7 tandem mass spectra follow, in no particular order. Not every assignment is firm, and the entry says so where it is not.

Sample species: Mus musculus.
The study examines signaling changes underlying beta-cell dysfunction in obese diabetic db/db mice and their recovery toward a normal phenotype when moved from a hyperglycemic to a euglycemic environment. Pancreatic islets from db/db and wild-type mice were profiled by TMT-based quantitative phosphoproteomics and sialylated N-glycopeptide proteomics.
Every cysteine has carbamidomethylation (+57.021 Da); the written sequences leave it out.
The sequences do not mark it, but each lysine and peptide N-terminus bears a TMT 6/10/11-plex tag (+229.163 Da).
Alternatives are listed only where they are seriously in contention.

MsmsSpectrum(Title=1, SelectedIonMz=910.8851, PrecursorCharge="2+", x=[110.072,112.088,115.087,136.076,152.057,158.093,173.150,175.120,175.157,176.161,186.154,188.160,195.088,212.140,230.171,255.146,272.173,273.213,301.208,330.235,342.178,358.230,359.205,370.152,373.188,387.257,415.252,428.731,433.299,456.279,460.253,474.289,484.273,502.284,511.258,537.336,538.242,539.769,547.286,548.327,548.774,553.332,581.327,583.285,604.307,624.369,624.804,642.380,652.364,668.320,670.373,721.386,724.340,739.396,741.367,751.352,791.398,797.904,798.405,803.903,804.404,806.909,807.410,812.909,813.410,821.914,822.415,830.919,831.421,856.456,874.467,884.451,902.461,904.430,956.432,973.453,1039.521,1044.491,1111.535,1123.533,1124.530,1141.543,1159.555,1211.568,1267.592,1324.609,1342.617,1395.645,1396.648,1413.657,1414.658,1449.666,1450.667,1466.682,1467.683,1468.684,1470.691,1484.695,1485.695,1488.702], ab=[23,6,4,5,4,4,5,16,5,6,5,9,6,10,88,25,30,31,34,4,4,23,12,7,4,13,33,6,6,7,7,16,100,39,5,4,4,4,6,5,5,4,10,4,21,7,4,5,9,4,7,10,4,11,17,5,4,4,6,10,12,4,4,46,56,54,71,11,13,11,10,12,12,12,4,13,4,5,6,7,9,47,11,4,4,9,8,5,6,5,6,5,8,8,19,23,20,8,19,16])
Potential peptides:
1) AGGS(+79.97)PAS(+79.97)YHGSTSPR (0.98)
Fragment assignments: 484.27 b(4)-H3PO4; 230.17 whole tag; 1141.54 y(11)-H3PO4; 301.21 b(1); 415.25 b(3); 273.21 a(1); 272.17 y(2); 255.15 y(2)-NH3; 358.23 b(2); 110.07 immonium H; 604.31 y(6); 741.37 y(7); 175.12 y(1); 387.26 a(3); 973.45 y(9)-H3PO4; 904.43 y(8); 359.21 y(3); 581.33 b(5)-H3PO4; 652.36 b(6)-H3PO4; 460.25 y(4); 547.29 y(5); 112.09 immonium R-NH3; 136.08 immonium Y; 1044.49 y(10)-H3PO4; 330.24 a(2); 724.34 y(7)-NH3; 342.18 y(3)-NH3; 158.09 y(1)-NH3

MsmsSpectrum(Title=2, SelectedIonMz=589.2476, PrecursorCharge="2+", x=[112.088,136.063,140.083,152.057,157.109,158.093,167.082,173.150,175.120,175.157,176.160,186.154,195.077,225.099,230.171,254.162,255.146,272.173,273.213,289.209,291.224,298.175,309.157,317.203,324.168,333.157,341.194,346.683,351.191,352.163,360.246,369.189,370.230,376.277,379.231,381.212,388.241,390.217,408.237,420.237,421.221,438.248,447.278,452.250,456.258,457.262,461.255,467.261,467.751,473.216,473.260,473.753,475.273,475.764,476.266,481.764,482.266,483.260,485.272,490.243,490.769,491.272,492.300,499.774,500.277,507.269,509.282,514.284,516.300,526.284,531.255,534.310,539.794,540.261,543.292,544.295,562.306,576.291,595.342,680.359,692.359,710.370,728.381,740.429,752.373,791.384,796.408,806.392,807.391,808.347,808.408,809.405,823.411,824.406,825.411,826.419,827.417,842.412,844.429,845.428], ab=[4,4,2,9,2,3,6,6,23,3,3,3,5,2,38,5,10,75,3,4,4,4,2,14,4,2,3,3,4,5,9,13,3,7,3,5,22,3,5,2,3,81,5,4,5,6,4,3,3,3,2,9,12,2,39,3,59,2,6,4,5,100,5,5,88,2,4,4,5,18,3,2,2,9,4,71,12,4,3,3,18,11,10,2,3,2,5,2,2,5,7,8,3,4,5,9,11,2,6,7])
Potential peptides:
1) SASS(+79.97)PS(+79.97)PR (0.98)
Fragment assignments: 438.25 y(4)-H3PO4; 272.17 y(2); 544.30 b(4)-H3PO4; 230.17 whole tag; 175.12 y(1); 388.24 b(2); 317.20 b(1); 475.27 b(3); 255.15 y(2)-NH3; 540.26 parent-H3PO4++; 360.25 a(2); 457.26 b(3)-H2O; 808.35 b(6)-H3PO4; 447.28 a(3); 254.16 y(2)-H2O; 289.21 a(1); 112.09 immonium R-NH3; 158.09 y(1)-NH3; 341.19 y(3)-H3PO4; 370.23 b(2)-H2O; 157.11 y(1)-H2O

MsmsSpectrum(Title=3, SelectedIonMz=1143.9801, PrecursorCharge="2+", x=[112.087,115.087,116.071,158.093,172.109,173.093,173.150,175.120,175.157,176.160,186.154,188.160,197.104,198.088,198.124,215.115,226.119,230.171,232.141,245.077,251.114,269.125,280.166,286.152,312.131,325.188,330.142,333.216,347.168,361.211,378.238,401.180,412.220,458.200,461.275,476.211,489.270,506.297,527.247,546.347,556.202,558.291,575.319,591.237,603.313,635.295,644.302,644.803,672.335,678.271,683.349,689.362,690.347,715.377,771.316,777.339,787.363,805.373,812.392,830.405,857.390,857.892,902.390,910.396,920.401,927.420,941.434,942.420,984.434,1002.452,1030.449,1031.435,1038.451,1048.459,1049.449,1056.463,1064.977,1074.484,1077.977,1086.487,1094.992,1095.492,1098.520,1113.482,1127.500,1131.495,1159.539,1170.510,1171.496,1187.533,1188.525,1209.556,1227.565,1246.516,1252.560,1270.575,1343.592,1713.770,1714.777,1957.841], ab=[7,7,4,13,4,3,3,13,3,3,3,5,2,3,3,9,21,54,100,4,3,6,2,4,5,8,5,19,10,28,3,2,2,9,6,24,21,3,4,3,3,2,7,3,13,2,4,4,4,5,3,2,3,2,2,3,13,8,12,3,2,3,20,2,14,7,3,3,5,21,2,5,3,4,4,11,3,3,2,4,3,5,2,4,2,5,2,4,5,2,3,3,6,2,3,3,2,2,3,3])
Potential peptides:
1) MQNS(+79.97)DDERPQVSDEDGR (0.80)
2) MQNSDDERPQVS(+79.97)DEDGR (0.15)
Localization is not certain.
Fragment assignments, assuming the first: 232.14 y(2); 230.17 whole tag; 361.21 b(1); 476.21 y(4); 1002.45 y(9); 489.27 b(2); 226.12 int. PQ; 902.39 b(6)-H3PO4; 333.22 a(1); 603.31 b(3); 158.09 y(1)-NH3; 175.12 y(1); 787.36 b(5)-H3PO4; 347.17 y(3); 215.12 y(2)-NH3; 458.20 y(4)-H2O; 325.19 int. PQV; 112.09 immonium R-NH3; 575.32 a(3); 461.28 a(2); 1095.49 parent-H3PO4++ isotope; 984.43 y(9)-H2O; 678.27 y(6); 330.14 y(3)-NH3; 1031.44 b(7)-H3PO4; 527.25 int. PQVSD; 672.34 b(4)-H3PO4; 644.80 y(11)++ isotope; 644.30 y(11)++; 286.15 int. ER; 245.08 int. DE; 1094.99 parent-H3PO4++; 1270.58 y(11)-NH3; 857.89 b(13)-H3PO4++ isotope; 1714.78 b(13)-H3PO4 isotope; 198.12 int. PQ-CO; 591.24 y(5); 1188.53 b(8)-H3PO4 isotope; 1957.84 b(15)-H3PO4; 777.34 y(7); 1713.77 b(13)-H3PO4; 401.18 int. DER; 412.22 int. PQVS; 1187.53 b(8)-H3PO4; 857.39 b(13)-H3PO4++; 635.30 y(11)-H2O++

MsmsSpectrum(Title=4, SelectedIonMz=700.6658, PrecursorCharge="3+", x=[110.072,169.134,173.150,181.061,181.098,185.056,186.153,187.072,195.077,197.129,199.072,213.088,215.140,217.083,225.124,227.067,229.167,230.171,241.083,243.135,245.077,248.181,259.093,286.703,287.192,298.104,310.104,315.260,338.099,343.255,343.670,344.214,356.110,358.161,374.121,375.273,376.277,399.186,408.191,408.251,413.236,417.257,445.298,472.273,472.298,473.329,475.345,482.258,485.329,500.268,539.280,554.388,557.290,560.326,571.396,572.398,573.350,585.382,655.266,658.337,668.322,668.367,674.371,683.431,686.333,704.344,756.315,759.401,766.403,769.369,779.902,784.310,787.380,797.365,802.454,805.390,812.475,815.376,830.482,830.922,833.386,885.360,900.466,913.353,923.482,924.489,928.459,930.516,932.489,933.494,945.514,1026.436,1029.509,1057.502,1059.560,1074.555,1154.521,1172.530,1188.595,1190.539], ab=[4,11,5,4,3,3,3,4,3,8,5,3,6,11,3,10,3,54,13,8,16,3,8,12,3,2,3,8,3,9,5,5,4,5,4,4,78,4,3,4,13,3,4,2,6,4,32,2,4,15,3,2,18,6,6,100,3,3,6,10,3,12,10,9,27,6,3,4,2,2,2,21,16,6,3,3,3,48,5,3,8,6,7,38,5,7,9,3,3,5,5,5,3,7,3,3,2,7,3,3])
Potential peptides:
1) GGS(+79.97)SGEELEDEEPVK (0.90)
2) GGSS(+79.97)GEELEDEEPVK (0.10)
Localization is not certain.
Fragment assignments, assuming the first: 572.40 y(3); 376.28 y(1); 230.17 whole tag; 815.38 b(7)-H3PO4; 913.35 b(7); 475.35 y(2); 686.33 b(6)-H3PO4; 784.31 b(6); 557.29 b(5)-H3PO4; 245.08 int. ED; 500.27 b(4)-H3PO4; 413.24 b(3)-H3PO4; 241.08 int. EE-H2O; 286.70 y(3)++; 169.13 int. PV-CO; 217.08 int. ED-CO; 227.07 int. ED-H2O; 928.46 b(8)-H3PO4; 683.43 y(4)-H2O; 197.13 int. PV; 259.09 int. EE; 243.14 int. EL; 1172.53 b(10)-H3PO4; 1057.50 b(9)-H3PO4; 215.14 int. EL-CO; 655.27 b(5); 885.36 a(7); 358.16 int. LED; 945.51 y(6); 1026.44 b(8); 344.21 b(2); 830.48 y(5); 187.07 int. GE; 356.11 int. EDE-H2O; 374.12 int. EDE; 756.32 a(6); 225.12 int. EL-H2O; 287.19 b(1); 812.48 y(5)-H2O; 1074.56 y(7); 554.39 y(3)-H2O

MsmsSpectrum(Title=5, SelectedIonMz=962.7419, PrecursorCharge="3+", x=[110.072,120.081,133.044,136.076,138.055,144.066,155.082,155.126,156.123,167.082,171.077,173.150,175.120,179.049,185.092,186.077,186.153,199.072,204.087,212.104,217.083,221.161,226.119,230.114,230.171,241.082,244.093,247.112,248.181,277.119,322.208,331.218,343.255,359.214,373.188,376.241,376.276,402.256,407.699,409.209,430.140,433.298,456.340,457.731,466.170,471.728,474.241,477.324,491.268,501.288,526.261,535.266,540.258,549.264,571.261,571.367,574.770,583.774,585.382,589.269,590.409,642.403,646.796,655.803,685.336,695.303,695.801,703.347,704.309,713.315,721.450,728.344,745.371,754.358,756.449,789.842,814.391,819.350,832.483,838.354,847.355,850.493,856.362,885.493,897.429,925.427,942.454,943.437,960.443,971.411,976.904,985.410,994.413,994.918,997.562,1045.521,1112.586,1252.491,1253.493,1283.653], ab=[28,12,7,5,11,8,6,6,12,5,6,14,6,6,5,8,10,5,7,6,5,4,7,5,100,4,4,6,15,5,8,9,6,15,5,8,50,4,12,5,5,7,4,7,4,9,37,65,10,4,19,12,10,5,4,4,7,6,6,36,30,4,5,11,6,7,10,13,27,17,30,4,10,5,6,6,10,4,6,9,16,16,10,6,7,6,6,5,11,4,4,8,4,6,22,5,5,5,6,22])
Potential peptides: no reliable match

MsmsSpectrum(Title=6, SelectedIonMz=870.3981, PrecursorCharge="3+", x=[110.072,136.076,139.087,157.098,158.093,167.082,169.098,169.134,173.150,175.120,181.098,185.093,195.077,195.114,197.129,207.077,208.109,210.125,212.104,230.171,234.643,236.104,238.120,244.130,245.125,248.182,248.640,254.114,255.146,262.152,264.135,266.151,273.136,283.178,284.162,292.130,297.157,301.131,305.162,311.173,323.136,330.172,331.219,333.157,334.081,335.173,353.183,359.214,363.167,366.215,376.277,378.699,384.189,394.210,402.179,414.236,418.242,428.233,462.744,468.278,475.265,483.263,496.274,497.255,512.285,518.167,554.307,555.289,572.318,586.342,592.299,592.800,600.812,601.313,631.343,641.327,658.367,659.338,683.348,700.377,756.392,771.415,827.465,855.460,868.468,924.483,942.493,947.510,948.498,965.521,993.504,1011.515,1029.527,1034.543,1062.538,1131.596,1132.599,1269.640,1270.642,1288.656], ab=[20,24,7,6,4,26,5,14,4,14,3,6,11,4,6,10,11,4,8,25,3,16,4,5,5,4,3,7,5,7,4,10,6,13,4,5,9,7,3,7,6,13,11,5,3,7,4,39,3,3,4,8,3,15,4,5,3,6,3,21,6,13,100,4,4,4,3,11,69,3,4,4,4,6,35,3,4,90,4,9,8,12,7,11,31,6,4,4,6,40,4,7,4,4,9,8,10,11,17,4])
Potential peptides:
1) EHYPVSSPSS(+79.97)PS(+79.97)PPAQPGGVSR (0.65)
2) EHYPVSSPS(+79.97)SPS(+79.97)PPAQPGGVSR (0.20)
3) EHYPVSS(+79.97)PSSPS(+79.97)PPAQPGGVSR (0.05)
Localization is not certain.
Fragment assignments, assuming the first: 496.27 b(2); 659.34 b(3); 572.32 y(6); 965.52 y(10); 359.21 b(1); 631.34 a(3); 868.47 y(9); 167.08 int. SP-H2O; 230.17 whole tag; 136.08 immonium Y; 468.28 a(2); 110.07 immonium H; 394.21 int. PPAQ; 169.13 int. PV-CO; 175.12 y(1); 483.26 y(10)++; 330.17 b(3)++; 771.42 y(8); 555.29 y(6)-NH3; 331.22 a(1); 855.46 b(5); 266.15 int. PPA; 1132.60 y(12)-H3PO4 isotope; 700.38 y(7); 297.16 int. PAQ; 756.39 b(4); 1131.60 y(12)-H3PO4; 212.10 int. PGG; 378.70 b(4)++; 311.17 int. PGGV; 262.15 y(2); 1011.52 b(7)-H2O; 827.47 a(5); 301.13 int. HY; 948.50 y(10)-NH3; 185.09 int. SP; 197.13 int. PV; 475.27 y(5); 428.23 b(5)++; 924.48 b(6)-H2O; 157.10 int. GV; 273.14 int. HY-CO; 244.13 int. GVS; 245.13 y(2)-NH3; 169.10 int. PA; 683.35 y(7)-NH3; 1034.54 y(11)-H3PO4; 497.26 int. HYPV; 942.49 b(6); 1029.53 b(7); 284.16 int. PVS; 158.09 y(1)-NH3; 195.11 int. PP; 947.51 y(10)-H2O; 641.33 b(3)-H2O; 554.31 y(6)-H2O; 418.24 y(4); 248.64 b(2)++; 462.74 b(6)-H2O++

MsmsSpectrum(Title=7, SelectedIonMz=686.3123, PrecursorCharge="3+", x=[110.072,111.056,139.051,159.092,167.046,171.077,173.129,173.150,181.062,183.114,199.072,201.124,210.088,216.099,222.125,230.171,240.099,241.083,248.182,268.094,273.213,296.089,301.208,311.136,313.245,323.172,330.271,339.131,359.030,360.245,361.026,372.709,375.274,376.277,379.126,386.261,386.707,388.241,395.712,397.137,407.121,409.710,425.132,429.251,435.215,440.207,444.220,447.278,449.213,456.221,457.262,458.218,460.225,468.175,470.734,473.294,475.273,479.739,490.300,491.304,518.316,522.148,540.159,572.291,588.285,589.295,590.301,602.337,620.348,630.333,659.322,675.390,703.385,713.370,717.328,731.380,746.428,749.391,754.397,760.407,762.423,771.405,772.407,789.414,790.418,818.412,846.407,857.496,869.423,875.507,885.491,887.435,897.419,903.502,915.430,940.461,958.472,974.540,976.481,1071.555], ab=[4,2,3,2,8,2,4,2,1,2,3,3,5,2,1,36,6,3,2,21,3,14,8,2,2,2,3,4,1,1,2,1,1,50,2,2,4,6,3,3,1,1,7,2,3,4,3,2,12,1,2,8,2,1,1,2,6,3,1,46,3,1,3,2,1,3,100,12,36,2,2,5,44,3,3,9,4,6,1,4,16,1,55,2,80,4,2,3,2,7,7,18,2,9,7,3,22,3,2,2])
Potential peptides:
1) ASSDLSIAS(+79.97)S(+79.97)EEDK (0.99)
Fragment assignments: 590.30 b(4); 790.42 b(6); 772.41 b(6)-H2O; 376.28 y(1); 491.30 y(2); 703.39 b(5); 620.35 y(3); 230.17 whole tag; 762.42 a(6); 602.34 y(3)-H2O; 731.38 y(4)-H2O; 903.50 b(7); 301.21 b(1); 885.49 b(7)-H2O; 875.51 a(7); 749.39 y(4); 388.24 b(2); 475.27 b(3); 675.39 a(5); 818.41 y(5)-H3PO4; 173.13 int. LS-CO; 974.54 b(8); 273.21 a(1); 201.12 int. LS; 457.26 b(3)-H2O; 572.29 b(4)-H2O; 473.29 y(2)-H2O; 183.11 int. LS-H2O; 447.28 a(3); 409.71 y(5)-H3PO4++; 360.25 a(2)